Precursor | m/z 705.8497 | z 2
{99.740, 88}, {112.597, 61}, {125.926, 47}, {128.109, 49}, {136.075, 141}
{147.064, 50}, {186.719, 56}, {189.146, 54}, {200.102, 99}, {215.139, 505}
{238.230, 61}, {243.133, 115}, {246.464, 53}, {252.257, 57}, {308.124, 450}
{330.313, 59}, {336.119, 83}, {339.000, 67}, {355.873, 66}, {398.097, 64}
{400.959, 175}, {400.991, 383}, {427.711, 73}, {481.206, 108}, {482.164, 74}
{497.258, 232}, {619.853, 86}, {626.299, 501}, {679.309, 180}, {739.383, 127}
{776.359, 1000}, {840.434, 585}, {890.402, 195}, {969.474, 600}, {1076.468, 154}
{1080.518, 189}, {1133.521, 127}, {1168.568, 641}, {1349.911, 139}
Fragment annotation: 497.258 is y4; 626.299 is y5; 739.383 is y6; 840.434 is y7; 969.474 is y8; 1168.568 is y10; 243.133 is b2; 215.139 is a2; 200.102 is int(AQ)
Hits:
#1 EIAQETLEGHQR | confident, 99%
Modified residues: none | Formula: C58H95N19O22 | Calculated mass: 1409.6899 Da | Backbone bonds with an ion: 6 of 11 | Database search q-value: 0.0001 | From protein: Putative flotillin-1 (A0A3Q0KCQ0) | Species: Schistosoma mansoni | Precursor neutral mass: 1409.685 Da

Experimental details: Sample from Schistosoma mansoni. Conditions of this sample: material: esophageal fragment of adult worm; time: adult, 45 days after mouse infection. The protein sample was treated with trypsin for digestion. Tandem mass spectra were obtained on Q Exactive HF.